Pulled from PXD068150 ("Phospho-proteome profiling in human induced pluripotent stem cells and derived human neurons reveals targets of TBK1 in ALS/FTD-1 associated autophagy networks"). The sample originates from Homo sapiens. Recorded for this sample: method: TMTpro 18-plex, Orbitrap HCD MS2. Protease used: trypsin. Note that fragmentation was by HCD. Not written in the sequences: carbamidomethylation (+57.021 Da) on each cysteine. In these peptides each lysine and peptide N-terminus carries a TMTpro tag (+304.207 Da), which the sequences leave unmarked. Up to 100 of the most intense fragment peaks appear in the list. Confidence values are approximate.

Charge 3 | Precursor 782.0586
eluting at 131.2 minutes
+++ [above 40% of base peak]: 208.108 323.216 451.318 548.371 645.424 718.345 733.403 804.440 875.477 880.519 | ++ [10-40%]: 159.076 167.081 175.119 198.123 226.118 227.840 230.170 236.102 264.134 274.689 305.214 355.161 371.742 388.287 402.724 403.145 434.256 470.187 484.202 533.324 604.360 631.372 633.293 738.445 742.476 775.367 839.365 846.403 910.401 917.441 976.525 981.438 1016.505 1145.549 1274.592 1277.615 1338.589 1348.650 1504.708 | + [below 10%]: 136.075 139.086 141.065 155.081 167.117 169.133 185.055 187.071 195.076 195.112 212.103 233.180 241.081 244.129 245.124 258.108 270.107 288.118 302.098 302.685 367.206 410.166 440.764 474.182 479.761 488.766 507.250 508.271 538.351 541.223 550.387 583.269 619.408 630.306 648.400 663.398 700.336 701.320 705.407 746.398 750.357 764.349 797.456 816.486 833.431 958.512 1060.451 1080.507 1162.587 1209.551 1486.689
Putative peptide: EVAEAATGEDASS[+79.9663]PPPK
How sure: 0.85
Close rivals: EVAEAATGEDAS[+79.9663]SPPPK 0.15
Too few site-determining ions to place the modification firmly.
Mods: phosphorylation on S13
Calculated mass: 2343.1492 Da
Error: +2.0 ppm
Share of listed intensity explained: 49%
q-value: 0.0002
Protein match: Synaptic vesicle membrane protein VAT-1 homolog (VAT1, Q99536)
Neutral mass: 2343.154 Da
What each peak is for the first candidate:
  141.065 int. TG-H2O
  159.076 int. TG
  167.117 int. PP-CO
  187.071 int. GE
  195.112 int. PP
  226.118 int. AAT-H2O
  244.129 int. AAT
  270.107 int. TGE-H2O
  274.689 y2++
  288.118 int. TGE
  302.098 int. GED
  305.214 cleaved tag
  323.216 y3++
  371.742 y4++
  403.145 int. TGED
  434.256 b1+
  451.318 y1+
  533.324 b2+
  548.371 y2+
  583.269 y8-NH3++
  604.360 b3+
  645.424 y3+
  705.407 a4+
  733.403 b4+
  742.476 y4+
  804.440 b5+
  875.477 b6+
  958.512 b7-H2O+
  976.525 b7+
  1162.587 b9+
  1277.615 b10+
  1348.650 b11+
  1504.708 b13-H3PO4+